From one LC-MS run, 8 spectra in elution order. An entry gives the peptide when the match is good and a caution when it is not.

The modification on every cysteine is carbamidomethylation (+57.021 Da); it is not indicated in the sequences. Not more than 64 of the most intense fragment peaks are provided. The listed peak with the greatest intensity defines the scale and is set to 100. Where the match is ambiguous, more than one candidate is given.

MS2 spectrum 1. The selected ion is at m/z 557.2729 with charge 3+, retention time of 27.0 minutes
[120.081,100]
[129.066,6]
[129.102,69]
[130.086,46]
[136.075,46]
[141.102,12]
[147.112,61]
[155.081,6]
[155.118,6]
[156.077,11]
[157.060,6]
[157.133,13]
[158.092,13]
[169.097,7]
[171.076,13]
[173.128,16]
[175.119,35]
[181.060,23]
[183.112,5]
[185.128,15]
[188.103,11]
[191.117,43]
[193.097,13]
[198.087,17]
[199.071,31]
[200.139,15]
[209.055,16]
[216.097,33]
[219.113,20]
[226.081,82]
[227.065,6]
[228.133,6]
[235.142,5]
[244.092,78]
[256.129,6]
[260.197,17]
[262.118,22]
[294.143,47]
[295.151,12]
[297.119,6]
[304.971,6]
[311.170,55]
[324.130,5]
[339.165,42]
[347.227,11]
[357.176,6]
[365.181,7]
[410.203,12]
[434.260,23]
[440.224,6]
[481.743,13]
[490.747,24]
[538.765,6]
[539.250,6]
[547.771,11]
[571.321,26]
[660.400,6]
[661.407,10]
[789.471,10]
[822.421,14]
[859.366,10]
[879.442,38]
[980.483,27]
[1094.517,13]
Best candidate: ENIAFNTGGGHHSSLK picked at isotope +1 (99%)
Fragment ions:
120.081	Imm-F
129.102	y1-H2O
130.086	y1-NH3
147.112	y1
157.133	internal IA-CO
185.128	internal IA
191.117	internal AF-CO
200.139	internal NI-CO
216.097	a2
219.113	internal AF
226.081	b2-H2O
227.065	b2-NH3
228.133	internal NI
244.092	b2
260.197	y2
262.118	internal FN
339.165	b3-H2O
347.227	y3
357.176	b3
410.203	b4-H2O
434.260	y4
440.224	y9++
481.743	y10-H2O++
490.747	y10++
538.765	y11-H2O++
539.250	y11-NH3++
547.771	y11++
571.321	y5
822.421	y8
879.442	y9
980.483	y10

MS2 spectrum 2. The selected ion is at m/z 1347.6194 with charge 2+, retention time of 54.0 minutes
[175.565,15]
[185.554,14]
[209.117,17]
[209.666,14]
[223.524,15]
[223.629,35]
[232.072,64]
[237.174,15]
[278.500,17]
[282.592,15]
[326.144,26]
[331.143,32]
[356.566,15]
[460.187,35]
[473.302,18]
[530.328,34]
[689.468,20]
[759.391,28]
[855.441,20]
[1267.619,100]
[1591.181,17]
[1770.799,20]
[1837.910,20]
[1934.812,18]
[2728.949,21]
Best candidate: ACVEAPGGNPICSLHDQGAGGN[Deamidated]GNVLK picked at isotope +1 (85%)
Fragment ions:
232.072	b2
326.144	internal PGGN
331.143	b3
460.187	b4
473.302	y4
530.328	y5
759.391	y8
1267.619	y13
1837.910	y18
1934.812	b19

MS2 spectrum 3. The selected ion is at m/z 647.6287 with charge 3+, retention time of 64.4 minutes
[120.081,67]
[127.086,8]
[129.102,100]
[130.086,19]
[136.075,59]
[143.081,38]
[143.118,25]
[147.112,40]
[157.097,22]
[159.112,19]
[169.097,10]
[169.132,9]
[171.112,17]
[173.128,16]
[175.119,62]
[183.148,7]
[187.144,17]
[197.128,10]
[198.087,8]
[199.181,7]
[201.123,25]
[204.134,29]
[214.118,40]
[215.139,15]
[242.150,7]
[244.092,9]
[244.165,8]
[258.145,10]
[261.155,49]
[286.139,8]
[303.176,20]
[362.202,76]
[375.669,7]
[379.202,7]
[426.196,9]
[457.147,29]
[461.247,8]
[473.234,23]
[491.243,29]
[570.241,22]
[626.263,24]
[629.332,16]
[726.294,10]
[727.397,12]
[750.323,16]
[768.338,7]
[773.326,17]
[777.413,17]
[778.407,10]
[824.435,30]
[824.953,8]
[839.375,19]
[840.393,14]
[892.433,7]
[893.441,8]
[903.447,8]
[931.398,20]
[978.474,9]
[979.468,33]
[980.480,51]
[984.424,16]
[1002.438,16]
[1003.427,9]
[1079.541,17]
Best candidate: LPDEDPTAVAGTFSCTMK picked at isotope +1 (99%)
Fragment ions:
120.081	Imm-F
129.102	y1-H2O
130.086	y1-NH3
147.112	y1
183.148	a2
242.150	internal AVA
379.202	y3
570.241	b5
626.263	y5
750.323	b7-H2O
768.338	b7
773.326	y6
839.375	b8
931.398	y8
984.424	y9-H2O
1002.438	y9

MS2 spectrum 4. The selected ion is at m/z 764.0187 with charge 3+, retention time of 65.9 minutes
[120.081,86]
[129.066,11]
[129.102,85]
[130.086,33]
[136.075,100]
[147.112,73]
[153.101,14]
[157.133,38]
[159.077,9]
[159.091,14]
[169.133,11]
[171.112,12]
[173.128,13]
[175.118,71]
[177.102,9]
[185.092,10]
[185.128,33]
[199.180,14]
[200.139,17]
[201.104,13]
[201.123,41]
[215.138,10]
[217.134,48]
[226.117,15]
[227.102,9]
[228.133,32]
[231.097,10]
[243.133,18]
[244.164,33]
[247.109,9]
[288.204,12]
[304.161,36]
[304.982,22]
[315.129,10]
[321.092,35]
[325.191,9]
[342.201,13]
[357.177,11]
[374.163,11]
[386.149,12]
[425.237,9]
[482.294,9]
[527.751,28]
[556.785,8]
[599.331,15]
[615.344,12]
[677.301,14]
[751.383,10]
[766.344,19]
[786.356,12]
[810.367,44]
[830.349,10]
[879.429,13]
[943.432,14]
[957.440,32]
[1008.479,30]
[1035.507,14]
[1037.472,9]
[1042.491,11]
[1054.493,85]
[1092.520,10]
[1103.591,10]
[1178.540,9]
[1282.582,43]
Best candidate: HN[Deamidated]LNNTALEPMPFGQESSFR (45%); HNLN[Deamidated]NTALEPMPFGQESSFR (20%); HNLNN[Deamidated]TALEPMPFGQESSFR (20%)
The peaks do not settle the modification site.
Fragment ions for the first candidate:
120.081	Imm-F
175.118	y1
315.129	internal GQE
527.751	y9++
677.301	b6-H2O
766.344	b7
810.367	y7
879.429	b8
957.440	y8
1008.479	b9
1037.472	y9-NH3
1054.493	y9
1282.582	y11

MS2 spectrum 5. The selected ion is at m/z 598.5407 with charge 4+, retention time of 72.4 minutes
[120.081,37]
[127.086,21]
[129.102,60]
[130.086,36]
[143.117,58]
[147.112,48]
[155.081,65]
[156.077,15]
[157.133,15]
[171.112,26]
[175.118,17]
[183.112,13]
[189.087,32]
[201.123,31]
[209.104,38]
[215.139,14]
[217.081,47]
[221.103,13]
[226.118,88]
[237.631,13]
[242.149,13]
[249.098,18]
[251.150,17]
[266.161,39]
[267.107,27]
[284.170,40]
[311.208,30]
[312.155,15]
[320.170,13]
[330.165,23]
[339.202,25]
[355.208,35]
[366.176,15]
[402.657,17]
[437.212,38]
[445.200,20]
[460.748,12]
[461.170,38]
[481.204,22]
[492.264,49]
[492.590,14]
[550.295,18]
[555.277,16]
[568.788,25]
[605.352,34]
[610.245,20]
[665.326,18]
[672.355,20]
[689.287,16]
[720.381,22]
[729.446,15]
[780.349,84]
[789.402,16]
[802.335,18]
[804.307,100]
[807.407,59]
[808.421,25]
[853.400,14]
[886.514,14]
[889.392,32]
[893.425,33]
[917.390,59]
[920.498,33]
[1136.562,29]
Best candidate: AVEHLDDLPGALSELSDLHAHK with an aluminium ion in place of three protons (+23.958 Da); the site is not settled (90%)
Fragment ions:
127.086	internal PG-CO
129.102	y1-H2O
130.086	y1-NH3
143.117	a2
147.112	y1
155.081	internal PG
171.112	b2
183.112	internal LS-H2O
189.087	internal SE-CO
201.123	internal LS
209.104	internal HA
217.081	internal SE
226.118	internal PGA
242.149	internal GAL
249.098	internal EH-H2O
251.150	internal HL
266.161	y2-H2O
267.107	internal EH
284.170	y2
312.155	internal LSE-H2O
330.165	internal LSE
339.202	internal LPGA
355.208	y3
366.176	internal VEH
402.657	b7++
437.212	b4
460.748	y8++
492.264	y4
550.295	b5
555.277	internal PGALSE
568.788	y10++
605.352	y5
689.287	b6
720.381	y6
789.402	y7-H2O
804.307	b7
807.407	y7
889.392	a8
917.390	b8
920.498	y8
1136.562	y10

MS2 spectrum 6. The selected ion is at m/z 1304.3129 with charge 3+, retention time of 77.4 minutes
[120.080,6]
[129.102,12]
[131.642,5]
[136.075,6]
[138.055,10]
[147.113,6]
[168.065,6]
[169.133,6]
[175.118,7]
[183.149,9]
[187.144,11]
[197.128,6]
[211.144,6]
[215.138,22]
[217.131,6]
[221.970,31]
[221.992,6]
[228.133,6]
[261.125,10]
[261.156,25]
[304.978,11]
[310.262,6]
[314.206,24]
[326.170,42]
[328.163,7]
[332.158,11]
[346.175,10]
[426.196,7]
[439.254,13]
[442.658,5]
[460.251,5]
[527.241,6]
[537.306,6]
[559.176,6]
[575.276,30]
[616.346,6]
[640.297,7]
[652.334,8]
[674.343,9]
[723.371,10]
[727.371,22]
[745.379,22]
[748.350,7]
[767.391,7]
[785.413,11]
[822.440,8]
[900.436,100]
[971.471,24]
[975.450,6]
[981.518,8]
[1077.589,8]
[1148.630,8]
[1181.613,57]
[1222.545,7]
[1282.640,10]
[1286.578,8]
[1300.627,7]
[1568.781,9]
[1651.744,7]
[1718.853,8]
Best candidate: TLVVQDEPVGGDTPVPFTPYASATGQTPLAPEVGGAENK picked at isotope +1 (90%)
Fragment ions:
120.080	Imm-F
129.102	y1-H2O
136.075	Imm-Y
147.113	y1
183.149	internal PL-CO
187.144	a2
197.128	b2-H2O
211.144	internal PL
215.138	b2
228.133	internal VQ
261.156	y2
314.206	b3
326.170	internal EPV
328.163	internal PFT-H2O
332.158	internal PYA
346.175	internal PFT
426.196	internal PVGGD
527.241	internal PVGGDT
575.276	y6
674.343	y7
767.391	b7-H2O
900.436	y9
971.471	y10
981.518	b9
1181.613	y12
1282.640	y13
1568.781	y16

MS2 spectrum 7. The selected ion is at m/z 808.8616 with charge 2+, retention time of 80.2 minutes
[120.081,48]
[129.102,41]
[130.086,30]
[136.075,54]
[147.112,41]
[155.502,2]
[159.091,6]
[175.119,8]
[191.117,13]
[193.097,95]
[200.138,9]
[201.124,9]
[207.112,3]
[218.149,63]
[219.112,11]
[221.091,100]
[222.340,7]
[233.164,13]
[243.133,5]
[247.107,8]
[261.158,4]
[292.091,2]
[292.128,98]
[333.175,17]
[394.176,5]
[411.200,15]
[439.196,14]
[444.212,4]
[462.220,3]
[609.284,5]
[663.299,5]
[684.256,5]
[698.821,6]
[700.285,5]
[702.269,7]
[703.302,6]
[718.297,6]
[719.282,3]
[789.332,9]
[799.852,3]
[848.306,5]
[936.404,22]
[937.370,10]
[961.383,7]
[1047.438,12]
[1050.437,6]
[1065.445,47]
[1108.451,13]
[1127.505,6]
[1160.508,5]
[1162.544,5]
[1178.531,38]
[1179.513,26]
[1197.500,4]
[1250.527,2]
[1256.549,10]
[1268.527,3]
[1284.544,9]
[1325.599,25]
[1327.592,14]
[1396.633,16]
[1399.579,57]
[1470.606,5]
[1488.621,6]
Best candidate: none found

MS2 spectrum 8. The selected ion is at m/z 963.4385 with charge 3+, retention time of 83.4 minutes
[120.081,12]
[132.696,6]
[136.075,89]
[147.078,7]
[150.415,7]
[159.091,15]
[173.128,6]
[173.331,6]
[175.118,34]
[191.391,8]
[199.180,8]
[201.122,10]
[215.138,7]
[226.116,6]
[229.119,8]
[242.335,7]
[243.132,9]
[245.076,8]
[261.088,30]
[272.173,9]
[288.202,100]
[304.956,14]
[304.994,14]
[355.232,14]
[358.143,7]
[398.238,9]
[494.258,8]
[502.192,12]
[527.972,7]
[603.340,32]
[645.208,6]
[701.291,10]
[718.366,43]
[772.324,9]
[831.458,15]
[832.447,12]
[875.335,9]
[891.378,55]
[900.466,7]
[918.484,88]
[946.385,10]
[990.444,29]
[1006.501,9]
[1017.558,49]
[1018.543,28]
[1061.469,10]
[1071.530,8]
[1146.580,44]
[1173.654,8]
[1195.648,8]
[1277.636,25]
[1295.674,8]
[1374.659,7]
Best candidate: SSPGSMEQAALGDSAGYMEVSLDSLDLR picked at isotope +2 (90%)
Fragment ions:
136.075	Imm-Y
147.078	a2
173.128	internal SL-CO
175.118	y1
201.122	internal SL
229.119	internal EV
261.088	internal ME
288.202	y2
502.192	internal PGSME
603.340	y5
718.366	y6
831.458	y7
900.466	y8-H2O
918.484	y8
946.385	b10
1006.501	y19++
1017.558	y9
1146.580	y10
1277.636	y11

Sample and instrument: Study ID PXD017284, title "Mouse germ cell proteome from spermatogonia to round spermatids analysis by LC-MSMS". Taxon: Mus musculus. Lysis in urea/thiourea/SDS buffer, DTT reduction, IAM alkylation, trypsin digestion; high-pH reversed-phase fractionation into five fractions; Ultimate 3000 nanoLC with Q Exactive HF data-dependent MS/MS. Experimental condition: material: male germ cells; fraction: fraction 2. The sample was digested using trypsin. The instrument was Q Exactive HF, and the fragmentation method was HCD.